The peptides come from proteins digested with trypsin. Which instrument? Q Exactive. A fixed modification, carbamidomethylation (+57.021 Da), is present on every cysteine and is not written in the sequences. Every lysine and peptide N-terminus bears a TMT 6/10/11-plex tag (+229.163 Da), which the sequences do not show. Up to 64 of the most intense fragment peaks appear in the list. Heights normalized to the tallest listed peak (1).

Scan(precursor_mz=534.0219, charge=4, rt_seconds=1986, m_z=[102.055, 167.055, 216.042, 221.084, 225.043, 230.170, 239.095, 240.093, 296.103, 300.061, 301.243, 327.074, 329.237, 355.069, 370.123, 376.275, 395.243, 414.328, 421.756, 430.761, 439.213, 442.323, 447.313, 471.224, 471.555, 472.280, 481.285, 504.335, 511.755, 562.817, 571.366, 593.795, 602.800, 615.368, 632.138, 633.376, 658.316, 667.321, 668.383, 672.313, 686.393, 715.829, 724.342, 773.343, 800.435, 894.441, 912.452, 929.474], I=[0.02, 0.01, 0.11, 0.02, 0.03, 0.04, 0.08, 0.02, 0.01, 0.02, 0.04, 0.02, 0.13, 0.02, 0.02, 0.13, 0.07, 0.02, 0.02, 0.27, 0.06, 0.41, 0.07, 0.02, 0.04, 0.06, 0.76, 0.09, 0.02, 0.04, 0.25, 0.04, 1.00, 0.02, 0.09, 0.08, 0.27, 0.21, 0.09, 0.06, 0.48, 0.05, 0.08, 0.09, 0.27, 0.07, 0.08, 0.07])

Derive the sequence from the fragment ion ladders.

The precursor has m/z 534.0219 and charge 4+, which gives a neutral mass of 2132.058 Da.

y fragments, read from the C-terminus, starting with one water and one proton (19.018):
y1 376.275: +357.257 = K(+229.16)
y2 447.313: +71.038 = A
y3 504.335: +57.022 = G
y4 633.376: +129.041 = E
MH+ exceeds the last y ion by 1499.69, corresponding to a gap (residues unknown)

Series: b; read from: N-terminus; start: a proton (1.007):
b1 329.237: +328.230 = V with the terminal +229.16
b2 442.323: +113.086 = L/I
b3 571.366: +129.043 = E
b4 686.393: +115.027 = D
b5 800.435: +114.042 = N
b6 929.474: +129.039 = E

From b 929.474, y 633.376 and the neutral mass: 571.22 = a gap (residues unknown)

These steps get as far as VLEDNE<gap 571.22>EGAK, leaving the gaps open. L is written for L/I.

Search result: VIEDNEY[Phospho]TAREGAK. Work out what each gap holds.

571.22 Da is Y[Phospho]TAR, whose residues add up to 571.216.
Its calculated mass is 2132.056 Da, and the precursor gives 2132.058.

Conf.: 90%
Could also be: VIEDNEYT[Phospho]AREGAK - 10%
Fragment matches, assuming the first: y1 +K 376.275 | y2 +A 447.313 | y3 +G 504.335 | y4 +E 633.376 | y5 2+ +R 395.243 | y6 2+ +A 430.761 | y7 2+ +T 481.285 | y8 2+ +Y[Phospho] 602.800 | y9 2+ +E 667.321 | y10 2+ +N 724.342 | b1 +V 329.237 | b2 +I 442.323 | b3 +E 571.366 | b4 +D 686.393 | b5 +N 800.435 | b6 +E 929.474 | y4-H2O 615.368 | y6-H2O 2+ 421.756 | y7-H2O 2+ 472.280 | y8-H2O 2+ 593.795 | y9-H2O 2+ 658.316 | y10-NH3 2+ 715.829 | y11-NH3 2+ 773.343 | b4-H2O 668.383 | b6-NH3 912.452 | a1 301.243 | a2 414.328 | imm. E 102.055 | imm. Y(ph) 216.042 | intact tag 230.170